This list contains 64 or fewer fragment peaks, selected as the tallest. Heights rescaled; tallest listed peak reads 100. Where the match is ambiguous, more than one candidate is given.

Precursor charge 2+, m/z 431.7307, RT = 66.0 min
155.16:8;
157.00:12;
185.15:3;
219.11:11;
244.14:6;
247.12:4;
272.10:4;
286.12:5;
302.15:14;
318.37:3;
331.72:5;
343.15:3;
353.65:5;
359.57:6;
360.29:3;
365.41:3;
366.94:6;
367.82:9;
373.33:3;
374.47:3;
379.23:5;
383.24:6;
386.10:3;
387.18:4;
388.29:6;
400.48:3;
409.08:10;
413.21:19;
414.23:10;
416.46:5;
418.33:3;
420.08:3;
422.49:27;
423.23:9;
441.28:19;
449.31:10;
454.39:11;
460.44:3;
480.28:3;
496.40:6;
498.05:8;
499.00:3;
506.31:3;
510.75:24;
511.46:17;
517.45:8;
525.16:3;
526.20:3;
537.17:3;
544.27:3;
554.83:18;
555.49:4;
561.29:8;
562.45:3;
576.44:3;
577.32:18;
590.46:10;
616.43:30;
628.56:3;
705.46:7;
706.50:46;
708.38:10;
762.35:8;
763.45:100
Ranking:
1) VGEQFFK(+8.01) (confident, 99%)
Mods: a heavy SILAC label on K7
Error: -0.9 ppm
Share of listed intensity explained: 38%
Bond coverage: 6 of 6
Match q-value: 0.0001
Matched peaks: 155.16: y1; 302.15: y2; 449.31: y3; 577.32: y4; 706.50: y5; 763.45: y6; 157.00: b2; 286.12: b3; 561.29: b5; 708.38: b6; 544.27: b5-NH3; 562.45: b5 isotope

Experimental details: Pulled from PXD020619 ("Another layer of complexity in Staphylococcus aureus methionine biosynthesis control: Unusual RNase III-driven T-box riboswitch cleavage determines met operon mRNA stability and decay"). organism=Staphylococcus aureus subsp. aureus str. Newman. Digestion protease: trypsin. Ion dissociation was performed by CID. Fragment masses are of low resolution, good to about 0.5 m/z.